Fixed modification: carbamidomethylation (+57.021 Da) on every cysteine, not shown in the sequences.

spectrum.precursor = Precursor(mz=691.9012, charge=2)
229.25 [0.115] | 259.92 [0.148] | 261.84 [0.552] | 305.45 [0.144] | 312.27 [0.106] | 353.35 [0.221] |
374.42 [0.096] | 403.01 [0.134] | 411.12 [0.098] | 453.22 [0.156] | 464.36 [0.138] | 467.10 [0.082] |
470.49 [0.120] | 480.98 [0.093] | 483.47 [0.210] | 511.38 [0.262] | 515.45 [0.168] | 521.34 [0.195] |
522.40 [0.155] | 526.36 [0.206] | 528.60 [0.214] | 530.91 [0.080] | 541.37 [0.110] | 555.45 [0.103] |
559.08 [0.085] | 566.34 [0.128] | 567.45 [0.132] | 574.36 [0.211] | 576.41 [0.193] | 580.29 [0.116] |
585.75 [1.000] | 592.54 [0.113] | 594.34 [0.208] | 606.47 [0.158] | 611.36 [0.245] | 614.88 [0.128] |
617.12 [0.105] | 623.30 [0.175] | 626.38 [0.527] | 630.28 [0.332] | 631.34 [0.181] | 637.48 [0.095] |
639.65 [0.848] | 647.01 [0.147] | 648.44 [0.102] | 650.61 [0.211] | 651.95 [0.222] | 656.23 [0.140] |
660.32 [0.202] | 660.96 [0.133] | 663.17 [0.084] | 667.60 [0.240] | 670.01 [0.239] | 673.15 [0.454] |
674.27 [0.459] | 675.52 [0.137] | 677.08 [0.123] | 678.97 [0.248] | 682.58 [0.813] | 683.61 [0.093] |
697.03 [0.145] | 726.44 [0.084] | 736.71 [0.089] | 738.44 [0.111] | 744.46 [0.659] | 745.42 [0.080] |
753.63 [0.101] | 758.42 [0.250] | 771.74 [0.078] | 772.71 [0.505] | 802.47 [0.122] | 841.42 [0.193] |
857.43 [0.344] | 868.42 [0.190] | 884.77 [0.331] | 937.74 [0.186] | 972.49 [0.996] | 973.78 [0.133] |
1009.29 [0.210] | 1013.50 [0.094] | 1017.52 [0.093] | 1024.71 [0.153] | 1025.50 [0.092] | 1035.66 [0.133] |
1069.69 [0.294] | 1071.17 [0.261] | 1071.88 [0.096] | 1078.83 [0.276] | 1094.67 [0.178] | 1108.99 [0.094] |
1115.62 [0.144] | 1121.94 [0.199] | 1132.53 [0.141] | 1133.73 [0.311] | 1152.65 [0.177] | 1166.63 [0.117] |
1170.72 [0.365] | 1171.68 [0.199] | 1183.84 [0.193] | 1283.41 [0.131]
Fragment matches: 312.27 = b3 | 515.45 = y5 | 526.36 = b5 | 585.75 = y11^2 | 630.28 = y6 | 631.34 = y6 13C | 639.65 = b6 | 682.58 = p-H2O^2 | 744.46 = y7 | 745.42 = y7 13C | 753.63 = b7 | 857.43 = y8 | 868.42 = b8 | 972.49 = y9 | 1078.83 = b10 | 1170.72 = y11 | 1171.68 = y11 13C
Matches:
  VIVVDINDPLASK: 0.99
PTMs: none; Elemental formula: C62H107N15O20; Explained intensity: 32%; Backbone bonds with an ion: 8 of 12; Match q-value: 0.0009; From protein: Inorganic pyrophosphatase (M408DRAFT_20832, A0A0C3BJG8); Organism: Serendipita vermifera; Observed mass: 1381.788 Da; Stretches of unproven order: V1-I2, P9-L10, A11-K13

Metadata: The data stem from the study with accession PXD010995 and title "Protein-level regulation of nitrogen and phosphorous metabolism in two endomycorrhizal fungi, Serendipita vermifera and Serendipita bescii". The sample was sourced from Serendipita vermifera MAFF 305830. The sample: method: 2D LC-MS/MS, LTQ Orbitrap. Enzymatic digestion was performed using trypsin. MS2 resolution: low (0.5 m/z tolerance).